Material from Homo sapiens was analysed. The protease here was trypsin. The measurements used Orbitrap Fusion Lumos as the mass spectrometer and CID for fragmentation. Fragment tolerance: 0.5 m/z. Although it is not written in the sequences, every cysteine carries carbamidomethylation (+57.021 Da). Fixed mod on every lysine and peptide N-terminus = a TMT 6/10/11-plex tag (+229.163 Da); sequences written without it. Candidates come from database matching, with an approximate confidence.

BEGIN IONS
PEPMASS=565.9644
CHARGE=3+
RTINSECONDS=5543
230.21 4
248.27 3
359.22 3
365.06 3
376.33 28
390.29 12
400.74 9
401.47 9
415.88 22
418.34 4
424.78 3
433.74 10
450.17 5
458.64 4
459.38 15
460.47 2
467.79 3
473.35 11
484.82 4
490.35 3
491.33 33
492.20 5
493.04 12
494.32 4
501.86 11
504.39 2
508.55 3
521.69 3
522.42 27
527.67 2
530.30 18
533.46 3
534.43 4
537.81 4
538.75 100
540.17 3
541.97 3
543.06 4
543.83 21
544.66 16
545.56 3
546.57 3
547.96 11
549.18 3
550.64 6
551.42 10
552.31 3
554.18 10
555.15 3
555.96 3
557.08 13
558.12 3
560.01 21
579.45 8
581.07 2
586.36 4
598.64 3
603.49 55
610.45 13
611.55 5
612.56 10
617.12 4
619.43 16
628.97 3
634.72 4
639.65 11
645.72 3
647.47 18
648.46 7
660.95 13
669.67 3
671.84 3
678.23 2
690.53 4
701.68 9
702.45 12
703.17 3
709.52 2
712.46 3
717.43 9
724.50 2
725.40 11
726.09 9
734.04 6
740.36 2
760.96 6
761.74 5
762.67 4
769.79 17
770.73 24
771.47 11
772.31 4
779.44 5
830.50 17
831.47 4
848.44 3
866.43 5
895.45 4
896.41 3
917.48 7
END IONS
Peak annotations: 376.33 y1 +K, 491.33 y2 +D, 619.43 y4 +GA, 779.44 y5 +C, 390.29 y5(2+), 866.43 y6 +S, 433.74 y6(2+), 586.36 b3 +DIQ, 717.43 b4 +M, 830.50 b5 +I, 415.88 b5(2+), 917.48 b6 +S, 459.38 b6(2+), 603.49 b9(2+) +CGA, 660.95 b10(2+) +D, 473.35 y2-H2O, 560.01 precursor-H2O(3+), 492.20 y2 M+1, 831.47 b5 M+1
Best match: DIQMISCGADK (0.99)
Chemical formula: C65[13C]8H124N16[15N]2O23S2; Precursor mass error: -1.4 ppm; Backbone bonds with an ion: 7 of 10; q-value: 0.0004; From protein: WD repeat-containing protein 62 (WDR62, O43379); Position in protein: 593-603; Precursor neutral mass: 1694.871 Da; Residues whose order the peaks leave open: D1-Q3, G8-A9